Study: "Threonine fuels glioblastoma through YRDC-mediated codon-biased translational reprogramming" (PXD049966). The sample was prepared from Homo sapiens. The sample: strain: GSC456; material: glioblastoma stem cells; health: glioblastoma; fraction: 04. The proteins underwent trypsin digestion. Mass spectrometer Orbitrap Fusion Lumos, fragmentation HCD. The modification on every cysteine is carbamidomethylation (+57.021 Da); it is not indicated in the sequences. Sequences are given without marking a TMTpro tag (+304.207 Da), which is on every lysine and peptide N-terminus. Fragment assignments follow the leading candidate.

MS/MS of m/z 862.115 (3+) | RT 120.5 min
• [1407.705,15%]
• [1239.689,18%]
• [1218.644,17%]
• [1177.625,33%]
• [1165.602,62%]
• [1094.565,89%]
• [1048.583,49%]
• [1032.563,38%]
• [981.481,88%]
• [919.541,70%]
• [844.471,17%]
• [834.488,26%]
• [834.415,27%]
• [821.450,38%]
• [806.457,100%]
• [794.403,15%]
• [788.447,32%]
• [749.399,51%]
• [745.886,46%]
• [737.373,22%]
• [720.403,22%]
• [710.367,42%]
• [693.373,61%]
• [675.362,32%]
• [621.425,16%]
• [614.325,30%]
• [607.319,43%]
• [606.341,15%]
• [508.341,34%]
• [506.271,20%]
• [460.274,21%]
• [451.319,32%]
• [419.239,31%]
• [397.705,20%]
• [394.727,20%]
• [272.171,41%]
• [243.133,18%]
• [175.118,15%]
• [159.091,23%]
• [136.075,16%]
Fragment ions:
806.457  b5+
1094.565  y9+
981.481  y8+
919.541  b6+
1165.602  y10+
693.373  b4+
1048.583  b7+
607.319  y5+
272.171  y2+
821.450  y7+
1177.625  b8+
675.362  b4-H2O+
788.447  b5-H2O+
419.239  y3+
720.403  y6+
506.271  y4+
243.133  int. LE
606.341  b3+
1407.705  y12+
175.118  y1+
Best match: EATSILEENQALCTITSFPR
Confidence: 0.99
Next best: none found
Modifications: only the fixed ones; Elemental formula: C105[13C]7H183N27[15N]2O38S; Intensity explained: 62%; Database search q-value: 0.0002; Observed mass: 2583.323 Da